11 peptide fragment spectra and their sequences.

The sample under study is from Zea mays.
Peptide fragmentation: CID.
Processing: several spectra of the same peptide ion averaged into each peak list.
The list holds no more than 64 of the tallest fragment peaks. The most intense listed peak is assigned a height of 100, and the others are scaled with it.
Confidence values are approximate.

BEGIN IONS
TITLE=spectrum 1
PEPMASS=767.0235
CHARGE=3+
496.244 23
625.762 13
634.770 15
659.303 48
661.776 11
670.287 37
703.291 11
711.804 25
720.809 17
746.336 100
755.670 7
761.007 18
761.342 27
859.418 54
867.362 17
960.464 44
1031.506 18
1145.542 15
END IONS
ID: AEQIHQC[Carbamidomethyl]WTNATLSYASYR - fairly confident
Elemental formula: C100H147N29O32S; Explained intensity: 96%
Fragment matches:
- y4, 496.24
- y5, 659.30
- y6, 746.34
- y7, 859.42
- y8, 960.46
- y9, 1031.51
- y10, 1145.54
- b7, 867.36
- b10^2, 634.77
- b11^2, 670.29
- b12^2, 720.81
- b10-H2O^2, 625.76
- b11-NH3^2, 661.78
- b12-H2O^2, 711.80
- p-H2O^3, 761.01
- p-NH3^3, 761.34

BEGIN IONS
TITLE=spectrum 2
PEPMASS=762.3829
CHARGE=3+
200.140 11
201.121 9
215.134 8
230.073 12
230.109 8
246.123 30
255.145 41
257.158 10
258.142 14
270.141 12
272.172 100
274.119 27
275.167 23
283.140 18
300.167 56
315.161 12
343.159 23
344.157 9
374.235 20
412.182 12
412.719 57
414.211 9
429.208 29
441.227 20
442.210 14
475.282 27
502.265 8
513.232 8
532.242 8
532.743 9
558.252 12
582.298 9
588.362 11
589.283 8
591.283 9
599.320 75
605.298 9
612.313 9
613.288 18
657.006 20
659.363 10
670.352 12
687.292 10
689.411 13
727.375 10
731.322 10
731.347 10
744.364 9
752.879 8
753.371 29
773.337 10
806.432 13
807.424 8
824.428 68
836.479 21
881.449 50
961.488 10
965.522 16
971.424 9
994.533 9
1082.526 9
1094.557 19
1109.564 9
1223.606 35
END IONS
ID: C[Carbamidomethyl]LPATSAGTGFLDLGPGAPAANAR - fairly confident
Elemental formula: C98H157N29O32S; Explained intensity: 41%
Fragment matches:
- y5, 502.27
- y6, 599.32
- y6^2, 300.17
- y7, 670.35
- y8, 727.38
- y9, 824.43
- y9^2, 412.72
- y10, 881.45
- y10^2, 441.23
- y11, 994.53
- y12, 1109.56
- b2, 274.12
- b4, 442.21
- y4-NH3, 414.21
- y6-NH3, 582.30
- a2, 246.12
- int AGT, 230.11
- int PAT, 270.14
- int GPGA, 283.14

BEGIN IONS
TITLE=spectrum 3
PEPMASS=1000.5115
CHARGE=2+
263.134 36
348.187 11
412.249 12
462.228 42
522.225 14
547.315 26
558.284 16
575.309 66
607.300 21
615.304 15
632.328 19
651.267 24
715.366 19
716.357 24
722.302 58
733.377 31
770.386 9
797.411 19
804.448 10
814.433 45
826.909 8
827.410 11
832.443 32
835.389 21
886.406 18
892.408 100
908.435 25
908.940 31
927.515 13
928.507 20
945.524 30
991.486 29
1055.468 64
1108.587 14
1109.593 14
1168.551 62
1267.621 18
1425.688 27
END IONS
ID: AIYNLGTVLYGLAEDTMR - confident
Elemental formula: C89H142N22O28S; Explained intensity: 89%
Fragment matches:
- y4, 522.23
- y5, 651.27
- y6, 722.30
- y7, 835.39
- y8, 892.41
- y9, 1055.47
- y10, 1168.55
- y11, 1267.62
- y13, 1425.69
- y15^2, 826.91
- y16^2, 908.44
- b3, 348.19
- b4, 462.23
- b5, 575.31
- b6, 632.33
- b7, 733.38
- b8, 832.44
- b9, 945.52
- b10, 1108.59
- b5-NH3, 558.28
- b6-NH3, 615.30
- b7-H2O, 715.37
- b7-NH3, 716.36
- b8-H2O, 814.43
- b9-H2O, 927.52
- b9-NH3, 928.51
- a5, 547.32
- a8, 804.45
- p-H2O^2, 991.49
- y15^2+i, 827.41
- y16^2+i, 908.94
- b10+i, 1109.59

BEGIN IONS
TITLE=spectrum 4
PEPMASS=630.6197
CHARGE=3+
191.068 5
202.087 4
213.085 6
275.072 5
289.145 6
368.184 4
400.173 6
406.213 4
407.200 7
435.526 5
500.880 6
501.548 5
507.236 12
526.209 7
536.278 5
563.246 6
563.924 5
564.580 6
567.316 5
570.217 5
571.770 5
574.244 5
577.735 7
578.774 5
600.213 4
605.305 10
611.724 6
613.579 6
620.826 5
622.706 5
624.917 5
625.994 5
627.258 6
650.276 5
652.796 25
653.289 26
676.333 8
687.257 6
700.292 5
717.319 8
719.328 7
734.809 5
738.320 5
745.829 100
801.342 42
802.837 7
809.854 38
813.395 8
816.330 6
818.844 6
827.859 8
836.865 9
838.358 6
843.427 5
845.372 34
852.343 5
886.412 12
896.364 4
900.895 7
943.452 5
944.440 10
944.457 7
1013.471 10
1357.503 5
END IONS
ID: AEAQGEYQAEHAAQC[Carbamidomethyl]VK - confident
Elemental formula: C78H120N24O29S; Explained intensity: 58%
Fragment matches:
- y3, 406.21
- y5, 605.31
- y6, 676.33
- y7, 813.40
- y7^2, 407.20
- y9, 1013.47
- y9^2, 507.24
- y11^2, 652.80
- y12^2, 717.32
- y13^2, 745.83
- y14^2, 809.85
- y15^2, 845.37
- y15^3, 563.92
- b4, 400.17
- y14-NH3^2, 801.34
- y15-NH3^2, 836.87
- y16-H2O^2, 900.90
- y11^2+i, 653.29

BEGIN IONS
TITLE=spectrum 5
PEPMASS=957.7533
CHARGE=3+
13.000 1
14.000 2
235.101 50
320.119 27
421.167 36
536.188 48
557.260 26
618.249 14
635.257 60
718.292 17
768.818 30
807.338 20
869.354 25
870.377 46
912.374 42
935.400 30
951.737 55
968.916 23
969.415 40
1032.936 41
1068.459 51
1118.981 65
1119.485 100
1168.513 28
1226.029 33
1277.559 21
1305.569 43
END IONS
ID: DFGTDVTAQISEAHFDHQAEDGTHDK - fairly confident
Elemental formula: C121H175N35O47; Explained intensity: 91%
Fragment matches:
- y5, 557.26
- y13^2, 768.82
- y16^2, 912.37
- y17^2, 968.92
- y18^2, 1032.94
- y19^2, 1068.46
- y20^2, 1118.98
- y21^2, 1168.51
- y22^2, 1226.03
- y24^3, 870.38
- b3, 320.12
- b4, 421.17
- b5, 536.19
- b6, 635.26
- b8, 807.34
- b9, 935.40
- y11-NH3^2, 618.25
- b7-H2O, 718.29
- a2, 235.10
- p-H2O^3, 951.74
- y17^2+i, 969.42
- y20^2+i, 1119.49

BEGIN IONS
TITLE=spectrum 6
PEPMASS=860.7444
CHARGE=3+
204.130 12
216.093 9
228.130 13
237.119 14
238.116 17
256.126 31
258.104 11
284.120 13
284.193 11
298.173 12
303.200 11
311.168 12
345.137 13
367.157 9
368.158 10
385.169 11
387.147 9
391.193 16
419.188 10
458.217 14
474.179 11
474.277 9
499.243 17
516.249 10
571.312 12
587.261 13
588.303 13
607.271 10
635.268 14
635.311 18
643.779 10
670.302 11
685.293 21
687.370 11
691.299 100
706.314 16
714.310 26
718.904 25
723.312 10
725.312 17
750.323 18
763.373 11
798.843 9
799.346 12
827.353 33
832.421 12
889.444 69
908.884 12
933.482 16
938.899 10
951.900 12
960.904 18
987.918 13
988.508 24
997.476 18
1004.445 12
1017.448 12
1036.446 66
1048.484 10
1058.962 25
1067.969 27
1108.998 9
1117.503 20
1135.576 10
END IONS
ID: ALVYNGDHDLDMTFVGTQEWIR - fairly confident
Elemental formula: C115H170N30O36S; Explained intensity: 19%
Fragment matches:
- y3, 474.28
- y6, 832.42
- y7, 889.44
- y8, 988.51
- y9, 1135.58
- b3, 284.19
- b11^2, 607.27
- b13^2, 723.31
- y18-NH3^2, 1058.96
- b13-H2O^2, 714.31

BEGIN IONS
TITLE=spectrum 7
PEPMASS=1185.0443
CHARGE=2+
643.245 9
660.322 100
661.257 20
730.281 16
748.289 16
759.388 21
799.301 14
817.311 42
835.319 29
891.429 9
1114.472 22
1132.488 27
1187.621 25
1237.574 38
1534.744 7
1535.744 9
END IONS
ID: DDESLTSSPSLPSYMVPTESAR - fairly confident
Elemental formula: C99H157N25O40S; Explained intensity: 88%
Fragment matches:
- y6, 660.32
- y7, 759.39
- y11, 1237.57
- y14, 1534.74
- b6, 661.26
- b7, 748.29
- b8, 835.32
- b11, 1132.49
- b6-H2O, 643.25
- b7-H2O, 730.28
- b8-H2O, 817.31
- b11-H2O, 1114.47
- y14+i, 1535.74

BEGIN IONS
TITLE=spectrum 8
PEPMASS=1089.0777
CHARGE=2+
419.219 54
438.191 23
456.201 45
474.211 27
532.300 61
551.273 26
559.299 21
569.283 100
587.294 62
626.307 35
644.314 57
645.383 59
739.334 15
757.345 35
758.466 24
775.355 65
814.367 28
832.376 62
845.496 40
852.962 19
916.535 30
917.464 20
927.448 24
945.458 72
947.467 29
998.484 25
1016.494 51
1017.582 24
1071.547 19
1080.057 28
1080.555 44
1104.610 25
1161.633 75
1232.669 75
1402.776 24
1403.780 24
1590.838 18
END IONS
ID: ADVSTIGMGIAGSTASIILGGGTK - confident
Elemental formula: C92H161N25O33S; Explained intensity: 91%
Fragment matches:
- y5, 419.22
- y6, 532.30
- y7, 645.38
- y8, 758.47
- y9, 845.50
- y10, 916.54
- y11, 1017.58
- y12, 1104.61
- y13, 1161.63
- y14, 1232.67
- y16, 1402.78
- y18, 1590.84
- b5, 474.21
- b6, 587.29
- b7, 644.31
- b8, 775.36
- b9, 832.38
- b10, 945.46
- b11, 1016.49
- b5-H2O, 456.20
- b6-H2O, 569.28
- b7-H2O, 626.31
- b8-H2O, 757.35
- b9-H2O, 814.37
- b10-H2O, 927.45
- b11-H2O, 998.48
- a6, 559.30
- a10, 917.46
- p-H2O^2, 1080.06
- p-NH3^2, 1080.56
- y16+i, 1403.78

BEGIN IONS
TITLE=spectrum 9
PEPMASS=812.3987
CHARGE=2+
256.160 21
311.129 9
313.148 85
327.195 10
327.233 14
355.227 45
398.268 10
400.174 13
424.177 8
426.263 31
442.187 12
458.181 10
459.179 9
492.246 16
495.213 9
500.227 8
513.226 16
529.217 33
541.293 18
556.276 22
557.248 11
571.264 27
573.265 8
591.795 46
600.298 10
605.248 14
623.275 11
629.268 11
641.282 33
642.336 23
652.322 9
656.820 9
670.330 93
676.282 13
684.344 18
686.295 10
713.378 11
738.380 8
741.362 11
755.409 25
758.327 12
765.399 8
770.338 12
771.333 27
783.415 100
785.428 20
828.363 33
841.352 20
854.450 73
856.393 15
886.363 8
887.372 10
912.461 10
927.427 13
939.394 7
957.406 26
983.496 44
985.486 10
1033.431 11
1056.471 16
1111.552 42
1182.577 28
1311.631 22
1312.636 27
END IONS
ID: AALVADEIAEQAEFF - confident
Elemental formula: C74H110N16O25; Explained intensity: 62%
Fragment matches:
- y2, 313.15
- y3, 442.19
- y4, 513.23
- y5, 641.28
- y6, 770.34
- y7, 841.35
- b3, 256.16
- b4, 355.23
- b5, 426.26
- b6, 541.29
- b7, 670.33
- b8, 783.42
- b9, 854.45
- b10, 983.50
- b11, 1111.55
- b12, 1182.58
- b13, 1311.63
- y3-H2O, 424.18
- y4-H2O, 495.21
- y5-H2O, 623.28
- b7-H2O, 652.32
- b8-H2O, 765.40
- a4, 327.23
- a5, 398.27
- a7, 642.34
- a8, 755.41
- int AEQA, 400.17
- int EQAE, 458.18
- b13+i, 1312.64

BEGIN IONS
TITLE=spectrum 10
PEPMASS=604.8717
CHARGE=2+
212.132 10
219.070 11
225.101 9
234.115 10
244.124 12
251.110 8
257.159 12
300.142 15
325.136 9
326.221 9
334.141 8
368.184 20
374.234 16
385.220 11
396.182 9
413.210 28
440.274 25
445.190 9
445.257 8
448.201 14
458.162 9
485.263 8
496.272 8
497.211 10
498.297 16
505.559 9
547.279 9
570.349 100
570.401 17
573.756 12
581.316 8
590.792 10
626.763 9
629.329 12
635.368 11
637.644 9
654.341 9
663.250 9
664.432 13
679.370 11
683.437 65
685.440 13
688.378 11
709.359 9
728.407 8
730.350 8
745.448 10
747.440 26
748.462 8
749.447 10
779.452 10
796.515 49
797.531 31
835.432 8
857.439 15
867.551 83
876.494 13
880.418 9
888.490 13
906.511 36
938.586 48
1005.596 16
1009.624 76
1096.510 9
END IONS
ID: AQAAAILPVVQK - confident
Elemental formula: C55H97N15O15; Explained intensity: 45%
Fragment matches:
- y3, 374.23
- y5, 570.35
- y6, 683.44
- y7, 796.52
- y8, 867.55
- y9, 938.59
- y10, 1009.62
- b5, 413.21
- y2-H2O, 257.16
- b5-NH3, 396.18
- y7+i, 797.53

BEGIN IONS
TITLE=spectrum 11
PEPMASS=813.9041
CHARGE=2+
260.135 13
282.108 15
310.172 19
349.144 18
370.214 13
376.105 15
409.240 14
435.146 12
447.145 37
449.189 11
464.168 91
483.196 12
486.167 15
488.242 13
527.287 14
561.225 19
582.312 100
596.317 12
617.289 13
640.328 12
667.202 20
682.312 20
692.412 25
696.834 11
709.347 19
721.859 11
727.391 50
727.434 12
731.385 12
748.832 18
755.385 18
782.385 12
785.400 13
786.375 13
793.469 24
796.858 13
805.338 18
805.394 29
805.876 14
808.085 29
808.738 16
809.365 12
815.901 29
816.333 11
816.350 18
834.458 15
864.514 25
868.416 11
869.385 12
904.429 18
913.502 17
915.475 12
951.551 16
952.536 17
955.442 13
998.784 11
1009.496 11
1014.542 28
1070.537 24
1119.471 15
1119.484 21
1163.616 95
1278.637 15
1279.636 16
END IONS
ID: ANYDPDSATAIVVYK - confident
Elemental formula: C73H111N17O25; Explained intensity: 43%
Fragment matches:
- y2, 310.17
- y3, 409.24
- y6, 692.41
- y7, 793.47
- y8, 864.51
- y9, 951.55
- y11, 1163.62
- y11^2, 582.31
- y12, 1278.64
- b3, 349.14
- b4, 464.17
- b5, 561.23
- b11, 1119.48
- b4-NH3, 447.15
- p-NH3^2, 805.39
- y12+i, 1279.64